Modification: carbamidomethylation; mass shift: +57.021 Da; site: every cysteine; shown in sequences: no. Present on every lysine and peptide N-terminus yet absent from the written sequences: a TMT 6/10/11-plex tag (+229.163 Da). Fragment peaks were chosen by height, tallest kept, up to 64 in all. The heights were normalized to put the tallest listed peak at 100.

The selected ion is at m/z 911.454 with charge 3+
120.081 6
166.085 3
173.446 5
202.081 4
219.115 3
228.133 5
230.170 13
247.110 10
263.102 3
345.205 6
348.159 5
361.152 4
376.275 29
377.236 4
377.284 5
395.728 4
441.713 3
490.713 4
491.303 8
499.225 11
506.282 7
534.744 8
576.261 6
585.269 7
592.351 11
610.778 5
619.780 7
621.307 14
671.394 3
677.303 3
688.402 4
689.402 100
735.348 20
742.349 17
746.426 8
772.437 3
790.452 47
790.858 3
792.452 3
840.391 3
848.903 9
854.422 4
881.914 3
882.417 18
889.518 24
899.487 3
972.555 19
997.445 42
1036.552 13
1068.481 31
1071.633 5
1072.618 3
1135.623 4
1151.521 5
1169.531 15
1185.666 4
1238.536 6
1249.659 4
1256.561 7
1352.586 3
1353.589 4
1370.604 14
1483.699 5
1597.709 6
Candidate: FEDNFDATSNLNVM[+15.9949]VTPTDK (confidence 99%)
Formula: C113[13C]8H188N26[15N]2O41S | Monoisotopic mass: 2731.3417 Da | Intensity explained: 79% | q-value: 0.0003 | From protein: Oxygen-evolving enhancer protein 2-1, chloroplastic (PSBP1, Q42029) | Taxon: Arabidopsis thaliana | Neutral mass: 2731.340 Da | Order not fixed by the main ion series: none
What each peak is:
120.081 → imm F
202.081 → int(SN)
219.115 → int(VM[+15.9949]-CO)
228.133 → int(NL)
230.170 → intact tag
247.110 → int(VM[+15.9949])
263.102 → int(FD)
345.205 → y4++
348.159 → int(M[+15.9949]VT)
361.152 → int(NVM[+15.9949])
376.275 → y1
377.236 → b1
395.728 → y5++
491.303 → y2
506.282 → b2
592.351 → y3
621.307 → b3
671.394 → y4-H2O
689.402 → y4
735.348 → b4
772.437 → y5-H2O
790.452 → y5
854.422 → a5
882.417 → b5
889.518 → y6
972.555 → y7-CH4SO
997.445 → b6
1036.552 → y7
1068.481 → b7
1135.623 → y8
1151.521 → b8-H2O
1169.531 → b8
1185.666 → y9-CH4SO
1249.659 → y9
1256.561 → b9
1352.586 → b10-H2O
1353.589 → b10-NH3
1370.604 → b10
1483.699 → b11

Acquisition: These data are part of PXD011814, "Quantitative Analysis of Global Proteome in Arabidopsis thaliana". The specimen is from Arabidopsis thaliana. Quantitative proteomics of Arabidopsis thaliana seedlings comparing the gr1 mutant with wild type. Samples were TMT 6-plex labelled, pooled and fractionated by high pH reverse-phase HPLC, so each run is one fraction of the mixed sample. Conditions of this sample: material: seedling. Protease used: trypsin. Fragmentation by HCD; spectra measured on Q Exactive.